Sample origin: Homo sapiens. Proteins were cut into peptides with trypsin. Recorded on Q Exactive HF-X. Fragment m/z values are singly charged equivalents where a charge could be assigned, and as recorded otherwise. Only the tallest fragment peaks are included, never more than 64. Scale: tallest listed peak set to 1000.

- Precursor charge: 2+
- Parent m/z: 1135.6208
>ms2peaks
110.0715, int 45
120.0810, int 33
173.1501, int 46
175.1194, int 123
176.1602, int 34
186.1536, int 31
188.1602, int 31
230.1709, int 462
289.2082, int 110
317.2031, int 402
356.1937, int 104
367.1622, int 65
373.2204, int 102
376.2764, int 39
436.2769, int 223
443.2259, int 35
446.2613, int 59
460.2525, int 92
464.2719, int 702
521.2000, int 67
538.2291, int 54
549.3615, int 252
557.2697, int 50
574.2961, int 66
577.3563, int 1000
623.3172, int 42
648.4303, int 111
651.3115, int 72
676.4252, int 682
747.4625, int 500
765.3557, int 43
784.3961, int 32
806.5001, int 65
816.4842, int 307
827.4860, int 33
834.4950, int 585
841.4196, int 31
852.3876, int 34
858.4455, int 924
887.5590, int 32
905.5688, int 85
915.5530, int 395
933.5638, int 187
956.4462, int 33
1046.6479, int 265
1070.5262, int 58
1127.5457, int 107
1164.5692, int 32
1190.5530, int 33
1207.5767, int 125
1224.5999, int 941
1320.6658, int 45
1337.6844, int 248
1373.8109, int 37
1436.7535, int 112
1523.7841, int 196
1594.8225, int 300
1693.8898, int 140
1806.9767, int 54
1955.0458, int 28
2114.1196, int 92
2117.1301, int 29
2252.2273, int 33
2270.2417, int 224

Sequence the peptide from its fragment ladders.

Precursor m/z = 1135.6208, charge = 2+, neutral mass = 2269.227 Da.

y series, C-terminal residue first, counted from water plus a proton (19.018):
y1 175.1194: +156.1016 = R
y3 373.2204: +198.1010 = a gap that fits P + T (order open)
y4 460.2525: +87.0321 = S
y5 574.2961: +114.0436 = N
y ion 858.4455: +284.1494 = a gap that fits Q + R (order open)
y ion 1070.5262: +212.0807 = a gap that fits D + P (order open)
y ion 1127.5457: +57.0195 = G
y ion 1224.5999: +97.0542 = P
y ion 1337.6844: +113.0845 = L/I
y ion 1436.7535: +99.0691 = V
y ion 1523.7841: +87.0306 = S
y ion 1594.8225: +71.0384 = A
y ion 1693.8898: +99.0673 = V
y ion 1806.9767: +113.0869 = L/I
From the final y ion to the whole peptide (MH+): 463.26 = a gap that fits A + Y, or F + S, or H + P, after taking off the terminal +229.16 (order open)

The b series goes from the N-terminus, and its starting value is a proton (1.007):
b1 317.2031: +316.1958 = S with the terminal +229.16
b2 464.2719: +147.0688 = F
b3 577.3563: +113.0844 = L/I
b4 676.4252: +99.0689 = V
b5 747.4625: +71.0373 = A
b6 834.4950: +87.0325 = S
b7 933.5638: +99.0688 = V
b8 1046.6479: +113.0841 = L/I

The steps fix (+229.16)-SFLVASVLPG{212.0807}{284.1494}NS{198.1010}R, where a mass stands for residues that they leave open. Each L may be isoleucine.

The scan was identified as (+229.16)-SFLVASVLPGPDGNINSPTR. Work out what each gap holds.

- PD: calculated 212.080, observed 212.0807
- GNI: calculated 284.148, observed 284.1494
- PT: calculated 198.100, observed 198.1010
Total: 2269.227 Da calculated, 2269.227 Da from the precursor.

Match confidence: 99%
Identified fragments: {"immonium F": 120.0810, "y_1": 175.1194, "whole tag": 230.1709, "a_1": 289.2082, "b_1": 317.2031, "y_3-NH3": 356.1937, "internal PGPD": 367.1622, "y_3": 373.2204, "a_2": 436.2769, "y_4-NH3": 443.2259, "b_2-H2O": 446.2613, "y_4": 460.2525, "b_2": 464.2719, "internal PGPDGN": 538.2291, "a_3": 549.3615, "y_5-NH3": 557.2697, "y_5": 574.2961, "b_3": 577.3563, "a_4": 648.4303, "b_4": 676.4252, "b_5": 747.4625, "y_7-NH3": 784.3961, "a_6": 806.5001, "b_6-H2O": 816.4842, "b_6": 834.4950, "y_8-NH3": 841.4196, "y_8": 858.4455, "a_7": 905.5688, "b_7-H2O": 915.5530, "b_7": 933.5638, "y_9-NH3": 956.4462, "b_8": 1046.6479, "y_10": 1070.5262, "y_11": 1127.5457, "y_12-NH3": 1207.5767, "y_12": 1224.5999, "y_13-NH3": 1320.6658, "y_13": 1337.6844, "y_14": 1436.7535, "y_15": 1523.7841, "y_16": 1594.8225, "y_17": 1693.8898, "y_18": 1806.9767, "precursor": 2270.2417}